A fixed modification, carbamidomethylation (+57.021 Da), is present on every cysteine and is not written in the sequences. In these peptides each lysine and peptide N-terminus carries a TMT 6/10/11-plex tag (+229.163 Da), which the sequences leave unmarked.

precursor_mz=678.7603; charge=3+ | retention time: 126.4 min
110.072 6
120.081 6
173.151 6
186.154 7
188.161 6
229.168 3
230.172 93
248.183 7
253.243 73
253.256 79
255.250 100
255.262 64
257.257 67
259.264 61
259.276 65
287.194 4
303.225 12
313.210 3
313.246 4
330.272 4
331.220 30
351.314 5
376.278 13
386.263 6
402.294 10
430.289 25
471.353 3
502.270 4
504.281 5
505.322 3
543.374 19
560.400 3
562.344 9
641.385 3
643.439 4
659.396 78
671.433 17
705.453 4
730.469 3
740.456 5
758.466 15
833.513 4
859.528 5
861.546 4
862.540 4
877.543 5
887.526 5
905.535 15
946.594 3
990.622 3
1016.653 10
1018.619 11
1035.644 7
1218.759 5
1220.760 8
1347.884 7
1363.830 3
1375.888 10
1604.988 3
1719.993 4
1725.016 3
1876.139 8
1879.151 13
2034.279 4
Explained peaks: intact tag at 230.172; y4 at 659.396; b1 at 331.220; b2 at 430.289; b3 at 543.374; b4 at 671.433; b5 at 758.466; b6 at 905.535; y1 at 376.278; a1 at 303.225; b7 at 1018.619; a2 at 402.294; y5 at 1016.653; b8 at 1375.888; y3 at 562.344; a8 at 1347.884; imm(F) at 120.081; b5-H2O at 740.456; a6 at 877.543; b6-H2O at 887.526; prec at 2034.279; int SFLK at 705.453; a4 at 643.439; y2 at 505.322; y10 at 1604.988; a5 at 730.469; a7 at 990.622; y4-H2O at 641.385
Interpretation: TVLQSFLKPGEK
Confidence: 0.99
Modified residues: only the fixed ones
Precursor error: +4.8 ppm
Cleavages seen: 11 of 11
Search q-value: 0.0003
From protein: Oligomycin sensitivity conferral protein (MGAL_10B052237, A0A8B6F8A8)
Organism: Mytilus galloprovincialis
Order not fixed by the main ion series: none

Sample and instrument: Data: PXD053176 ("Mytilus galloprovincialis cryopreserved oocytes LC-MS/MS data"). The sample under study is from Mytilus galloprovincialis. Recorded for this sample: material: oocytes; multiplexed conditions: seawater control, DMSO 1.5 M, ethylene glycol 1.5 M, each cryoprotectant with flash freezing or monitored slow freezing; fraction: 8. Enzymatic digestion was performed using trypsin. Measured on LTQ Orbitrap Elite.